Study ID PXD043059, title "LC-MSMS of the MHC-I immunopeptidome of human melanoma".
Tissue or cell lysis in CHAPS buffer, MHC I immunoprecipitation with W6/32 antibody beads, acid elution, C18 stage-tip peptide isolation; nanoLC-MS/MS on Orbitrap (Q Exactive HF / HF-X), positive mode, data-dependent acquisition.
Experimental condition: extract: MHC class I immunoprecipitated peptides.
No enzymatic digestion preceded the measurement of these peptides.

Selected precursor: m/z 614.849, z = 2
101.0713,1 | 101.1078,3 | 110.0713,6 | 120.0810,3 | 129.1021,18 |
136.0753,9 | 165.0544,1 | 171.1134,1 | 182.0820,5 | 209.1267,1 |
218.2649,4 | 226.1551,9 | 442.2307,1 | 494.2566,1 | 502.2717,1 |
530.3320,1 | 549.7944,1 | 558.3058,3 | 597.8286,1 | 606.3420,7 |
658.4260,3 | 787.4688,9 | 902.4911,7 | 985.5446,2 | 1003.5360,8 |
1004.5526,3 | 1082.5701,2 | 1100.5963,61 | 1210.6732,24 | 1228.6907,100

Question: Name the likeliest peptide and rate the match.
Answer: KPTDEKLREL, secure, 99%

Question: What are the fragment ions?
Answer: 101.1078 = a1; 209.1267 = b2-NH3; 226.1551 = b2; 442.2307 = b4; 502.2717 = y8²⁺; 530.3320 = y4; 606.3420 = parent-NH3²⁺; 658.4260 = y5; 787.4688 = y6; 902.4911 = y7; 1003.5360 = y8; 1100.5963 = y9; 1228.6907 = parent